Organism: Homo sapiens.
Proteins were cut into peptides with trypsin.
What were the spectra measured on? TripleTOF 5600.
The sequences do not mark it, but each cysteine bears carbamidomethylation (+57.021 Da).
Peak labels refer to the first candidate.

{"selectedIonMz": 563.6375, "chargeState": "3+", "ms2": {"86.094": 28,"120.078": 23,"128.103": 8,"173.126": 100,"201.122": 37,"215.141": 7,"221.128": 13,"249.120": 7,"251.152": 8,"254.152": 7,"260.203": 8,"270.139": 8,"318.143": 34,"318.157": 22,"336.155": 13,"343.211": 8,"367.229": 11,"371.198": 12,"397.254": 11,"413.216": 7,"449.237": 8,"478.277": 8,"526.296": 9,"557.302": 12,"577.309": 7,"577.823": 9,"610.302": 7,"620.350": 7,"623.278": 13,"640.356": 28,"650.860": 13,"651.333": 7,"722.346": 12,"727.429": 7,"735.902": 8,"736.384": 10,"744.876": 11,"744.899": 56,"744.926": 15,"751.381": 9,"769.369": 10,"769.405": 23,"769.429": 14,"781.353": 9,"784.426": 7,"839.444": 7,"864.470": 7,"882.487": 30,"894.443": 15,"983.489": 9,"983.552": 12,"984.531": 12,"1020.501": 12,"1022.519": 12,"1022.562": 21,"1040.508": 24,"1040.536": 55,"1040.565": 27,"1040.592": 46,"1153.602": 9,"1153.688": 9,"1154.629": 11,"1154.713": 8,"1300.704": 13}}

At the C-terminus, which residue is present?
K (lysine).

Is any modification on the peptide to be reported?
No.

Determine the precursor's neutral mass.
M = (m/z − 1.00728) × 3 = 1687.891 Da.

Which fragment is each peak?
y3 397.254 | y4 526.296 | y6 769.369 | y9 1040.536 | y10 1153.602 | y10^2 577.309 | y11 1300.704 | y11^2 650.860 | y13^2 744.899 | b2 201.122 | y6-H2O 751.381 | y7-H2O 864.470 | y9-H2O 1022.519 | y13-NH3^2 736.384 | b4-H2O 371.198 | a2 173.126 | int. STF-H2O 318.143 | int. STF 336.155 | int. ISTF 449.237 | Imm-L/I 86.094 | Imm-F 120.078

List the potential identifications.
1. SISTFLGTLENEHLK | high

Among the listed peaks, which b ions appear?
b2.

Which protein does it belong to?
Protein FAM193A (FAM193A, P78312), residues 47 to 61.

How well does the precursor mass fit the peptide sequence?
Theoretical m/z = 563.6333, thus error = +7.4 ppm.

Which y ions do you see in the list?
y3, y4, y6, y9, y10, y11 and y13.